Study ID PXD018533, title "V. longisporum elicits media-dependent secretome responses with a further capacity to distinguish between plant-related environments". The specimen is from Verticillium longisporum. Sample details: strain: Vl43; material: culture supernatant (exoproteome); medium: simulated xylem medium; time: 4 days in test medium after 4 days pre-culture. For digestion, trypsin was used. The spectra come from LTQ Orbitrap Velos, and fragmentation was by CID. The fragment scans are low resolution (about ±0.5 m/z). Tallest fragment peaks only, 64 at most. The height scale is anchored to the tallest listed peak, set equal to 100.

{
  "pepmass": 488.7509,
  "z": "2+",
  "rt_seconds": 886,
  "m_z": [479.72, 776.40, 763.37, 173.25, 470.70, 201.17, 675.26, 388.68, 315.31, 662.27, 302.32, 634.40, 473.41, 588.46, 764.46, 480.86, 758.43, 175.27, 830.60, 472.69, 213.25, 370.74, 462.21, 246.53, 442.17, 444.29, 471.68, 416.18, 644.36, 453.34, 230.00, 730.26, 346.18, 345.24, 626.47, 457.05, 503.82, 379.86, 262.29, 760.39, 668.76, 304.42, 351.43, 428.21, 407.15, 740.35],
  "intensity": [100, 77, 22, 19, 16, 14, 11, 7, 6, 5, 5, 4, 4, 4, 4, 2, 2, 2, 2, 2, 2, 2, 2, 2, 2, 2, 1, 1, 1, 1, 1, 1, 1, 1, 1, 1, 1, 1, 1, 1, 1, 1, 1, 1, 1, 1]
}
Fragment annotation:
479.72 precursor-H2O^2
776.40 y8
173.25 a2
201.17 b2
675.26 y7
315.31 y3
662.27 b7
302.32 b3
634.40 a7
473.41 y5
588.46 y6
758.43 y8-H2O
830.60 b9
Proposed peptide: SITSDGTPAK, probability 99%
Chemical formula: C40H69N11O17
Monoisotopic mass: 975.4873 Da
Precursor mass error: -0.0 ppm
Intensity explained: 74%
Bond coverage: 6 of 9
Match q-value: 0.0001
Order not fixed by the main ion series: S1-I2, G6-T7, P8-A9